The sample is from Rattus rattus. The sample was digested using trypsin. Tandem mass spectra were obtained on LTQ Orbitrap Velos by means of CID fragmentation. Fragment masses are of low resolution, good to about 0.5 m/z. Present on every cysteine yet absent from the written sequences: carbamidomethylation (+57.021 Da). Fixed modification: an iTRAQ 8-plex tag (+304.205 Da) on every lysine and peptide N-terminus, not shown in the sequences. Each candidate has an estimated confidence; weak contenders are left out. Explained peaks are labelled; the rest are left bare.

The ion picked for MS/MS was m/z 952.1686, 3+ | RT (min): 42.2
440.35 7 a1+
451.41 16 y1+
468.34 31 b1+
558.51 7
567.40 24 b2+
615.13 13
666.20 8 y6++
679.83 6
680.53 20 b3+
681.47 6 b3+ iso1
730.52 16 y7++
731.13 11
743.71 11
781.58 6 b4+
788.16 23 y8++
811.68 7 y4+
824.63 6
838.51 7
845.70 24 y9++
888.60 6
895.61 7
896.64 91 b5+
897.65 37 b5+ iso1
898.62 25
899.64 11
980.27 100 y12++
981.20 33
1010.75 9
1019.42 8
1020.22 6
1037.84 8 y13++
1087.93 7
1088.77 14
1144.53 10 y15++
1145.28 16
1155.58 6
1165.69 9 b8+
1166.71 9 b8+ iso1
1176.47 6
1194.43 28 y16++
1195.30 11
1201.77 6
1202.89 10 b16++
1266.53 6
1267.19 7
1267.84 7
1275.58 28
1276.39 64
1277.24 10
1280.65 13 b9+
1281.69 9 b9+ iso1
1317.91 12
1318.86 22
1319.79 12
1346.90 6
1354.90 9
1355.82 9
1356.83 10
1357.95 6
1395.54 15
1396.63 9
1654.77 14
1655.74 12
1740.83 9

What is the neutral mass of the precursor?
2853.484 Da = 3 × (m/z − 1.00728).

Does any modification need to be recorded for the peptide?
No, nothing to report.

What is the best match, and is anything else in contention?
YVLTDGPDDDEKSCSLK
How sure: confident
Other contenders: none found

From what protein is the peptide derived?
Tubulin-specific chaperone E (Tbce, Q5FVQ9, Rattus norvegicus), residues 89 to 105; number of other genes with the same peptide: 1.